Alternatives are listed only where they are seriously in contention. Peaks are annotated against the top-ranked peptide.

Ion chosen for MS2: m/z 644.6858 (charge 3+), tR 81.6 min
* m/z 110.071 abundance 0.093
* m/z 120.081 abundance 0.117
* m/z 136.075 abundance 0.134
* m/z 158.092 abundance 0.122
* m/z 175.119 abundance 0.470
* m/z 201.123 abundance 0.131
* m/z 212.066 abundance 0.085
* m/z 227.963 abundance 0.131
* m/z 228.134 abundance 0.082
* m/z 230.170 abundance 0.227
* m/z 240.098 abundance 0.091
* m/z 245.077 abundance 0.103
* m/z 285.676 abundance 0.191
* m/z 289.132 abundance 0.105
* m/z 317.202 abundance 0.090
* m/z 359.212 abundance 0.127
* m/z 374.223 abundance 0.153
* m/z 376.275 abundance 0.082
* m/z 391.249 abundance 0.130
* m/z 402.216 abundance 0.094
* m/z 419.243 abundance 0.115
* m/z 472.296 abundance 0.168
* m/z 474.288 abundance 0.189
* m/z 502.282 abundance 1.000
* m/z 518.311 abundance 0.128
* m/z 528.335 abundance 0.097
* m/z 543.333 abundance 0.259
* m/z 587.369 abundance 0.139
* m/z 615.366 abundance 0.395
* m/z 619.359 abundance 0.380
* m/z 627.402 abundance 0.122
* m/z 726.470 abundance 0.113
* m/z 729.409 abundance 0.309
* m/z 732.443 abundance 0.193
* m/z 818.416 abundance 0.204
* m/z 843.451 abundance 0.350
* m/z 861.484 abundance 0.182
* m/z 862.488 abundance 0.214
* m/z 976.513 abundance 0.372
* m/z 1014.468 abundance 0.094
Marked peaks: 158.09 is y(1)-NH3, 175.12 is y(1), 201.12 is int(TV), 228.13 is int(IN), 230.17 is tag ion, 245.08 is int(DE), 289.13 is y(2)-NH3, 317.20 is b(1), 374.22 is b(2), 402.22 is y(3)-NH3, 419.24 is y(3), 474.29 is a(3), 502.28 is b(3), 518.31 is y(4), 587.37 is a(4), 615.37 is b(4), 619.36 is y(5), 729.41 is b(5), 732.44 is y(6), 843.45 is b(6), 861.48 is y(7), 976.51 is y(8)
Sequence: [+229.1629]-SGQINNLDELTVIMR
Confidence: 99%
Runners-up: none found
Bond coverage: 13 of 14 | Protein match: Myosin-2 essential light chain (Dmel\CG17272, Q9VDI3) | Protein positions: 23-37 | Protein's organism: Drosophila melanogaster | Measured neutral mass: 1931.036 Da | Residues whose order the peaks leave open: I13-M14

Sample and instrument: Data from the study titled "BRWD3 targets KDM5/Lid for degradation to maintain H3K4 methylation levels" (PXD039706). Sampled organism(s): Drosophila melanogaster. The study asks how the Cul4-DDB1 substrate receptor BRWD3 controls H3K4 methylation in Drosophila. Anti-HA immunoprecipitates from embryos expressing BRWD3-HA and from Oregon-R control embryos (three biological replicates each) were TMT-labelled, pooled and analysed together to find BRWD3 interactors. Sample conditions: material: embryos; time: 18-24 h after egg laying; extract: anti-HA immunoprecipitation; mixed conditions: BRWD3-HA IP and Oregon-R control IP, 3 replicates each. The enzyme used for digestion was trypsin. The fragmentation method was HCD, and the measurements were made on Orbitrap Fusion.